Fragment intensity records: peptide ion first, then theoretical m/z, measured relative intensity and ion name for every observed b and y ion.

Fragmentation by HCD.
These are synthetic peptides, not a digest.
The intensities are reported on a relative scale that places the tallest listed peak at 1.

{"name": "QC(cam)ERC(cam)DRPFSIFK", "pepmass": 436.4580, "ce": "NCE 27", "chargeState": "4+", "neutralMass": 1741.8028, "MZ": [485.578,538.922,442.564,147.113,294.181,532.906,494.297,585.292,668.780,407.265,447.763,725.322,505.277,738.419], "abundance": [1.00,0.89,0.83,0.78,0.74,0.31,0.23,0.20,0.18,0.17,0.15,0.15,0.13,0.05], "label": ["y11^3","y12^3","y10^3","y1","y2","b12^3","y4","y9^2","b10^2","y3","y7^2","b11^2","y8^2","y6"]}

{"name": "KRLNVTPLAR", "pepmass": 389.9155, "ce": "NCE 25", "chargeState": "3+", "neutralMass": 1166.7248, "MZ": [456.293,228.650,356.727,175.119,557.341,359.240,611.399,512.330,712.446,279.174,306.203,246.156], "abundance": [1.00,0.18,0.13,0.11,0.09,0.07,0.05,0.04,0.04,0.04,0.04,0.03], "label": ["y4","y4^2","b6^2","y1","y5","y3","b5","b4","b6","y5^2","b5^2","y2"]}

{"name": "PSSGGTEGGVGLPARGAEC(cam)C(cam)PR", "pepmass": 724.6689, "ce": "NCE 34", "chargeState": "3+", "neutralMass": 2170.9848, "MZ": [994.457,1037.973,778.875,950.941,843.396,922.431,185.092,672.319,750.364,893.920,587.266,175.119,592.233,329.146,272.172,643.808,721.853,272.124,616.257], "abundance": [1.00,0.87,0.60,0.42,0.40,0.36,0.29,0.26,0.19,0.19,0.11,0.11,0.09,0.08,0.07,0.07,0.06,0.06,0.05], "label": ["y20^2","y21^2","y15^2","y19^2","y16^2","y18^2","b2","y12^2","y14^2","y17^2","y10^2","y1","y4","b4","y2","y11^2","y13^2","b3","b7"]}

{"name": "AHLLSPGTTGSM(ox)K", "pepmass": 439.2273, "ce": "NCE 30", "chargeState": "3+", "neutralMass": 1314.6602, "MZ": [209.103,322.187,522.303,438.202,539.249,435.271,147.113,676.378,640.297,697.319,270.128,381.180,294.148,397.689,439.740], "abundance": [1.00,0.60,0.49,0.41,0.31,0.27,0.25,0.14,0.11,0.11,0.10,0.10,0.05,0.03,0.03], "label": ["b2","b3","b5","y4","y5","b4","y1","b7","y6","y7","y5^2","y3","y2","y8^2","b9^2"]}

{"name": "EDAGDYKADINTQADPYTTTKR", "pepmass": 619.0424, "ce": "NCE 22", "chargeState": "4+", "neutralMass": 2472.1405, "MZ": [641.325,526.772,590.801,698.347,433.740,743.698,720.019,662.669,427.886,245.077,491.254,701.011,465.900,866.473,608.315,782.040,503.595,316.114,647.283,754.889,394.203,596.759,965.385,804.345,175.119,847.921,488.162,1052.537,812.402,1078.469,505.309,769.420,981.500,565.616,539.738,303.682,303.214], "abundance": [1.00,0.83,0.69,0.65,0.64,0.53,0.48,0.34,0.25,0.22,0.17,0.17,0.15,0.14,0.13,0.08,0.07,0.06,0.04,0.04,0.04,0.04,0.04,0.03,0.03,0.03,0.03,0.03,0.03,0.02,0.02,0.02,0.02,0.02,0.01,0.01,0.01], "label": ["y11^2","y9^2","y10^2","y12^2","y7^2","y20^3","y19^3","y17^3","y11^3","b2","y8^2","y18^3","y12^3","y7","y16^3","y21^3","y13^3","b3","b12^2","y13^2","y10^3","b11^2","b9","b15^2","y1","y15^2","b5","y9","y14^2","b10","y4","y6","y8","y15^3","b10^2","y5^2","y2"]}